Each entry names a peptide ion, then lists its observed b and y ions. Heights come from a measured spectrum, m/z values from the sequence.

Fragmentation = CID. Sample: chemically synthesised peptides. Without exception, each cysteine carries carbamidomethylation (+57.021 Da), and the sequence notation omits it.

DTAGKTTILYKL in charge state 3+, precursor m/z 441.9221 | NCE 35
[132.102, 27] (y1) | [212.134, 6] (y3++) | [217.082, 149] (b2) | [237.121, 4] (b5++) | [260.197, 21] (y2) | [268.676, 166] (y4++) |
[288.119, 17] (b3) | [325.218, 82] (y5++) | [338.169, 35] (b7++) | [345.140, 15] (b4) | [394.711, 181] (b8++) | [423.260, 349] (y3) |
[426.265, 49] (y7++) | [451.253, 71] (b9++) | [473.235, 12] (b5) | [490.313, 7] (y8++) | [518.824, 217] (y9++) | [536.344, 443] (y4) |
[554.342, 999] (y10++) | [574.283, 9] (b6) | [596.832, 165] (b11++) | [649.428, 43] (y5) | [675.331, 89] (b7) | [750.476, 4] (y6) |
[788.415, 82] (b8) | [901.499, 1] (b9) | [1036.640, 1] (y9) | [1064.562, 5] (b10)

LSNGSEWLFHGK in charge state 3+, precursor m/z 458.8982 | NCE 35
[147.113, 16] (y1) | [171.100, 10] (y3++) | [201.123, 100] (b2) | [204.134, 19] (y2) | [301.176, 30] (y5++) | [315.166, 12] (b3) |
[341.193, 28] (y3) | [372.188, 48] (b4) | [394.216, 54] (y6++) | [458.737, 1] (y7++) | [459.220, 1] (b5) | [488.262, 103] (y4) |
[502.253, 40] (y8++) | [530.764, 78] (y9++) | [586.280, 42] (b10++) | [587.786, 541] (y10++) | [588.262, 409] (b6) | [601.346, 69] (y5) |
[631.302, 999] (y11++) | [774.342, 24] (b7) | [787.425, 25] (y6) | [887.426, 2] (b8) | [916.468, 3] (y7) | [1003.500, 3] (y8) |
[1034.494, 1] (b9) | [1060.521, 2] (y9)

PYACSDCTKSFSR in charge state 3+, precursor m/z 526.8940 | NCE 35
[175.119, 10] (y1) | [205.113, 2] (y3++) | [261.123, 78] (b2) | [262.151, 22] (y2) | [312.677, 5] (y5++) | [332.160, 27] (b3) |
[363.201, 10] (y6++) | [409.219, 20] (y3) | [443.216, 87] (y7++) | [492.191, 17] (b4) | [496.251, 100] (y4) | [500.729, 22] (y8++) |
[542.215, 1] (b9++) | [544.245, 73] (y9++) | [579.223, 5] (b5) | [585.731, 5] (b10++) | [624.261, 224] (y10++) | [624.346, 224] (y5) |
[659.779, 999] (y11++) | [694.250, 43] (b6) | [702.782, 7] (b12++) | [725.394, 20] (y6) | [741.311, 395] (y12++) | [854.281, 4] (b7) |
[885.425, 15] (y7) | [955.328, 6] (b8) | [1000.452, 4] (y8) | [1083.423, 2] (b9) | [1087.484, 17] (y9) | [1247.514, 1] (y10)

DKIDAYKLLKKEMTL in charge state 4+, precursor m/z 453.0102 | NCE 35
[132.102, 102] (y1) | [179.110, 8] (b3++) | [233.150, 121] (y2) | [236.624, 21] (b4++) | [244.129, 90] (b2) | [272.142, 23] (b5++) |
[278.817, 15] (b7+++) | [288.174, 16] (y7+++) | [311.167, 26] (y5++) | [316.511, 27] (b8+++) | [325.868, 11] (y8+++) | [354.206, 42] (b9+++) |
[357.213, 121] (b3) | [364.190, 50] (y3) | [368.567, 127] (y9+++) | [375.215, 90] (y6++) | [396.904, 261] (b10+++) | [417.721, 102] (b7++) |
[422.921, 147] (y10+++) | [431.757, 385] (y7++) | [439.603, 424] (b11+++) | [446.600, 187] (y11+++) | [472.240, 368] (b4) | [474.263, 91] (b8++) |
[482.617, 59] (b12+++) | [488.299, 189] (y8++) | [493.233, 27] (y4) | [522.637, 606] (y13+++) | [526.297, 366] (b13+++) | [543.277, 180] (b5) |
[552.346, 365] (y9++) | [559.980, 999] (b14+++) | [565.336, 151] (y14+++) | [594.853, 106] (b10++) | [621.328, 170] (y5) | [633.878, 115] (y10++) |
[669.397, 171] (y11++) | [706.341, 98] (b6) | [723.422, 36] (b12++) | [726.910, 259] (y12++) | [749.423, 28] (y6) | [783.452, 10] (y13++) |
[834.436, 39] (b7) | [839.466, 1] (b14++) | [847.500, 2] (y14++) | [862.507, 9] (y7) | [947.520, 12] (b8) | [975.591, 9] (y8) |
[1060.604, 4] (b9) | [1188.699, 1] (b10)

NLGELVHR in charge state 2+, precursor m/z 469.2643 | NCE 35
[175.119, 61] (y1) | [228.134, 215] (b2) | [262.669, 7] (y4++) | [285.156, 41] (b3) | [312.178, 148] (y2) | [327.190, 3] (y5++) |
[355.701, 178] (y6++) | [382.208, 3] (b7++) | [411.246, 164] (y3) | [412.243, 149] (y7++) | [414.198, 76] (b4) | [524.330, 204] (y4) |
[527.282, 45] (b5) | [626.351, 38] (b6) | [653.373, 101] (y5) | [710.394, 999] (y6) | [763.410, 84] (b7) | [823.478, 5] (y7)

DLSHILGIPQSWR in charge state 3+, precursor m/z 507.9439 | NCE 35
[175.119, 3] (y1) | [181.103, 1] (y2++) | [224.619, 1] (y3++) | [227.108, 6] (b4++) | [229.118, 3] (b2) | [288.648, 2] (y4++) |
[337.174, 999] (y5++) | [340.192, 3] (b6++) | [361.198, 7] (y2) | [368.703, 7] (b7++) | [393.716, 11] (y6++) | [422.227, 10] (y7++) |
[425.245, 190] (b8++) | [448.230, 38] (y3) | [453.209, 6] (b4) | [473.771, 20] (b9++) | [535.311, 1] (y9++) | [537.801, 12] (b10++) |
[566.293, 5] (b5) | [576.289, 27] (y4) | [581.317, 4] (b11++) | [603.841, 1] (y10++) | [647.357, 25] (y11++) | [673.342, 269] (y5) |
[674.356, 93] (b12++) | [679.377, 13] (b6) | [703.899, 4] (y12++) | [736.399, 76] (b7) | [786.426, 1] (y6) | [843.447, 6] (y7) |
[849.483, 359] (b8) | [946.536, 1] (b9) | [1074.594, 1] (b10) | [1161.626, 1] (b11)

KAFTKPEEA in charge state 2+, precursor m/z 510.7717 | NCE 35
[200.139, 125] (b2) | [219.098, 52] (y2) | [337.205, 5] (b6++) | [337.671, 5] (y6++) | [347.208, 67] (b3) | [348.140, 22] (y3) |
[411.206, 70] (y7++) | [445.193, 383] (y4) | [446.724, 59] (y8++) | [448.255, 228] (b4) | [466.248, 437] (b8++) | [573.288, 119] (y5) |
[576.350, 282] (b5) | [673.403, 22] (b6) | [674.336, 247] (y6) | [802.446, 154] (b7) | [821.404, 698] (y7) | [892.441, 999] (y8)

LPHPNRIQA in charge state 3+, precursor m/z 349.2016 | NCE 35
[174.605, 3] (b3++) | [211.144, 4] (b2) | [218.114, 5] (y2) | [223.132, 1] (b4++) | [244.153, 2] (y4++) | [280.153, 3] (b5++) |
[301.174, 1] (y5++) | [331.198, 24] (y3) | [348.203, 1] (b3) | [349.701, 1] (y6++) | [358.204, 5] (b6++) | [414.746, 12] (b7++) |
[418.230, 28] (y7++) | [445.256, 1] (b4) | [466.757, 999] (y8++) | [478.775, 60] (b8++) | [487.299, 14] (y4) | [559.299, 1] (b5) |
[601.342, 15] (y5) | [698.394, 80] (y6) | [715.400, 1] (b6) | [828.484, 1] (b7) | [835.453, 1] (y7)

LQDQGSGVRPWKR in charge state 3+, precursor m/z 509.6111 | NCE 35
[152.111, 1] (y2++) | [175.119, 20] (y1) | [242.150, 117] (b2) | [245.150, 4] (y3++) | [293.677, 3] (y4++) | [303.214, 2] (y2) |
[357.177, 37] (b3) | [371.727, 10] (y5++) | [421.261, 8] (y6++) | [449.772, 20] (y7++) | [471.244, 11] (b9++) | [485.235, 19] (b4) |
[489.293, 13] (y3) | [493.288, 25] (y8++) | [519.770, 1] (b10++) | [521.799, 72] (y9++) | [542.257, 3] (b5) | [585.828, 133] (y10++) |
[586.346, 126] (y4) | [612.810, 11] (b11++) | [629.289, 7] (b6) | [643.342, 999] (y11++) | [676.857, 24] (b12++) | [686.310, 7] (b7) |
[707.371, 187] (y12++) | [742.447, 5] (y5) | [785.379, 3] (b8) | [841.516, 1] (y6) | [941.480, 2] (b9) | [1224.612, 1] (b11) |
[1285.676, 1] (y11)